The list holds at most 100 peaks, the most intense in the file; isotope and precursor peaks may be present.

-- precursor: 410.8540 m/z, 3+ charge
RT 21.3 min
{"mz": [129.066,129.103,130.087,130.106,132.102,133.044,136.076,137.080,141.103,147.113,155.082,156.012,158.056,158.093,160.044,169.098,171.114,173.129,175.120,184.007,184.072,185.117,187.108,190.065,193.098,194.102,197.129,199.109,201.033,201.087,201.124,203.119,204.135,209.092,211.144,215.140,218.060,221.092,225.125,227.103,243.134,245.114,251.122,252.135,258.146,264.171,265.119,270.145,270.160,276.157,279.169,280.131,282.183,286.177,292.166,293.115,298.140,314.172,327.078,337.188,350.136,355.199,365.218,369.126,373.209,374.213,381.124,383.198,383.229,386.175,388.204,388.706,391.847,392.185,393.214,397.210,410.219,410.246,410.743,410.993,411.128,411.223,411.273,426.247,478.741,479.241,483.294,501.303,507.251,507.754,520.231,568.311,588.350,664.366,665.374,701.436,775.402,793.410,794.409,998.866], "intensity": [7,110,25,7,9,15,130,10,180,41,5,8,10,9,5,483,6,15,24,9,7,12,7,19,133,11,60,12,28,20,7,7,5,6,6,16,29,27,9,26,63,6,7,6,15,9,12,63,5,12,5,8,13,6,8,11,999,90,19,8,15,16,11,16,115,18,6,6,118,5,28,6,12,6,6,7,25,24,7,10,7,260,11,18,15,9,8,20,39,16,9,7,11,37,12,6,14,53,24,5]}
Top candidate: GC(+57.02)GYEYKPEK (prob. 99%)
Modified residues: carbamidomethylation on C2; Molecular formula: C54H79N13O18S; Calculated mass: 1229.5387 Da; Share of listed intensity explained: 22%; Cleavages seen: 9 of 9; Protein's organism: Chlamydomonas reinhardtii; Precursor neutral mass: 1229.540 Da
Peak annotations:
- 147.113: y1 +K
- 276.157: y2 +E
- 373.209: y3 +P
- 187.108: y3²⁺
- 501.303: y4 +K
- 664.366: y5 +Y
- 793.410: y6 +E
- 397.210: y6²⁺
- 478.741: y7²⁺ +Y
- 507.251: y8²⁺ +G
- 391.847: y9³⁺ +C(+57.02)
- 218.060: b2 +GC(+57.02)
- 129.103: y1-H2O
- 130.087: y1-NH3
- 258.146: y2-H2O
- 355.199: y3-H2O
- 483.294: y4-H2O
- 775.402: y6-H2O
- 388.204: y6-H2O²⁺
- 190.065: a2
- 133.044: imm C(cam)
- 136.076: imm Y
- 130.106: y1-H2O+i
- 137.080: imm Y+i
- 374.213: y3+i
- 388.706: y6-H2O²⁺+i
- 392.185: y9³⁺+i
- 479.241: y7²⁺+i
- 507.754: y8²⁺+i
- 665.374: y5+i
- 794.409: y6+i

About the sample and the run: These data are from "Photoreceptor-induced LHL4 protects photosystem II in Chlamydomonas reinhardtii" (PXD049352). Source species: Chlamydomonas reinhardtii. Mildly lysed cells crosslinked with DMTMM, thylakoids purified and separated by BN-PAGE; LHL4 bands excised, re-crosslinked, in-gel digested; 180 min LC gradient, Orbitrap Exploris 480, stepped HCD, charge 3-8. The proteins underwent trypsin digestion. What were the spectra measured on? Orbitrap Exploris 480.